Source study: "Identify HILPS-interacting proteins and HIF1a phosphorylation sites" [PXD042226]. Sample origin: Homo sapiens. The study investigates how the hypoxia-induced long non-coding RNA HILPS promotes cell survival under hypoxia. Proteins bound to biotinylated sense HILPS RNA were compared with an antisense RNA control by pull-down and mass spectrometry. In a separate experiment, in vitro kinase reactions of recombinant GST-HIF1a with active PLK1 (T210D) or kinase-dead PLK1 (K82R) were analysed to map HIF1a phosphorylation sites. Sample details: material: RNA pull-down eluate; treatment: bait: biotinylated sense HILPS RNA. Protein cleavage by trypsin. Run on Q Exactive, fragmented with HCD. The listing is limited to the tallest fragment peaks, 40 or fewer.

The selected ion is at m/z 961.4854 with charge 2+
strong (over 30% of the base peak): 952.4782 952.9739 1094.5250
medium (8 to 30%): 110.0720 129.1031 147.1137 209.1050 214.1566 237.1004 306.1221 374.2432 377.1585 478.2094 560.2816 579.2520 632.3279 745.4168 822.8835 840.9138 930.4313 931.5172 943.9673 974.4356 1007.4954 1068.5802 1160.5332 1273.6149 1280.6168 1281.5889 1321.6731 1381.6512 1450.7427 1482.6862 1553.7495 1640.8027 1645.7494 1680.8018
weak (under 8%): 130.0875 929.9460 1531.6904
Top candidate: QLTEED(-h2o)GVHSVIEENIK
Match confidence: likely
Competing matches: none
Precursor neutral mass: 1920.956 Da
Assigned peaks: {"Imm-H": 110.0720, "y1-H2O": 129.1031, "y1-NH3": 130.0875, "y1": 147.1137, "a2": 214.1566, "y3": 374.2432, "y5": 632.3279, "y6": 745.4168, "b15-H2O²⁺": 822.8835, "y15²⁺": 840.9138, "y8": 931.5172, "precursor-H2O²⁺": 952.4782, "precursor-NH3²⁺": 952.9739, "b9-NH3": 974.4356, "y9": 1068.5802, "b11-NH3": 1160.5332, "b12-NH3": 1273.6149, "y12": 1321.6731, "y13": 1450.7427, "b14-NH3": 1531.6904, "b15-NH3": 1645.7494, "y15": 1680.8018}